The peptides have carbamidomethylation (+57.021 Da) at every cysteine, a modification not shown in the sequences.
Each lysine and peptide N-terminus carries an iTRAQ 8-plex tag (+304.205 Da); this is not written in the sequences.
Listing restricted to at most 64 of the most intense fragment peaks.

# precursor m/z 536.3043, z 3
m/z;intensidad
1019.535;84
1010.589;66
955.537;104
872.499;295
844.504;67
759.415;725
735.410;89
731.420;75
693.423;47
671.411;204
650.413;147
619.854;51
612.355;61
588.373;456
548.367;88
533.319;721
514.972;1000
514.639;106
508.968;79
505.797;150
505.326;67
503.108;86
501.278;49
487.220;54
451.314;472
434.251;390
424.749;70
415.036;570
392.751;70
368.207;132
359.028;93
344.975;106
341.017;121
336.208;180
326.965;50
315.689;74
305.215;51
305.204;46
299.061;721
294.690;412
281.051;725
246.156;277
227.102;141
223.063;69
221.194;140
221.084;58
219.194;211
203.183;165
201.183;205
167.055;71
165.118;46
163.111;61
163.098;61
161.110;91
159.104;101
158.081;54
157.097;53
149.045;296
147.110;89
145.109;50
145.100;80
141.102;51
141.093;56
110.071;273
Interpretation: EVPEIM(ox)HK
Certainty: very strong
Next best: n/a
Molecular formula: C57[13C]14H119N17[15N]2O20S; Monoisotopic mass: 1605.9010 Da; Intensity explained: 51%; Bonds covered: 6 of 7; Order not fixed by the main ion series: P3-E4
Interpreted peaks: immonium H (110.071) | y2++ (294.690) | whole tag (305.215) | y3-CH4SO++ (336.208) | y3++ (368.207) | y4-CH4SO++ (392.751) | y4++ (424.749) | b1 (434.251) | y1 (451.314) | int. PEIM(ox) (487.220) | a2 (505.326) | p-CH4SO+++ (514.972) | b2 (533.319) | y2 (588.373) | y3-CH4SO (671.411) | a4 (731.420) | y3 (735.410) | b4 (759.415) | a5 (844.504) | b5 (872.499) | b6-CH4SO (955.537) | y6-CH4SO (1010.589) | b6 (1019.535)

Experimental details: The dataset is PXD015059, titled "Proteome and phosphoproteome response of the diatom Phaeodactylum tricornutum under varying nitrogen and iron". Species of origin: Phaeodactylum tricornutum. Recorded for this sample: material: cells; fraction: fraction 1. Acquired on LTQ Orbitrap Velos.